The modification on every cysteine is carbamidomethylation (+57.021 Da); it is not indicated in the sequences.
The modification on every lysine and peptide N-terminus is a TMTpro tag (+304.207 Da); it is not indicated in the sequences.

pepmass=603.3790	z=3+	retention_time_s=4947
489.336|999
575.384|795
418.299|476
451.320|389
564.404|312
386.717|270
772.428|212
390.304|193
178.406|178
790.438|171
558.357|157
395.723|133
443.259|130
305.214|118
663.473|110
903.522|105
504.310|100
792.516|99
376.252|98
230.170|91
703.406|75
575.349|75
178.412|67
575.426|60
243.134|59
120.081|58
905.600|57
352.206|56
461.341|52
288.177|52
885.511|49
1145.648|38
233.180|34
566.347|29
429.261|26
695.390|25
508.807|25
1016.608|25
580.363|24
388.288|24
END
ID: AQAQSILEVLK, 0.99
Chemical formula: C69[13C]14H144N16[15N]4O23 | Calculated monoisotopic mass: 1807.1064 Da | Precursor mass error: +4.8 ppm | Bond coverage: 10 of 10 | Protein's organism: Homo sapiens | Neutral mass: 1807.115 Da
Fragment assignments: {"451.320": "y_1", "564.404": "y_2", "772.428": "b_5-H2O", "790.438": "b_5", "305.214": "tag ion", "663.473": "y_3", "903.522": "b_6", "504.310": "b_2", "792.516": "y_4", "376.252": "b_1", "703.406": "b_4", "575.349": "b_3", "905.600": "y_5", "885.511": "b_6-H2O", "1145.648": "b_8", "1016.608": "b_7"}

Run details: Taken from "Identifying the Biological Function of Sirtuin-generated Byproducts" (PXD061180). The sample originates from Homo sapiens. Conditions of this sample: strain: HCT116; material: cell lysate; extract: soluble fraction after 48-58 °C heat gradient; multiplexed treatments: water control, O-acetyl-ADP-ribose, ADP-ribose, nicotinamide, NAD, AMP (1 mM each). The proteins had been digested by trypsin. Which instrument and fragmentation? Orbitrap Fusion Lumos and HCD.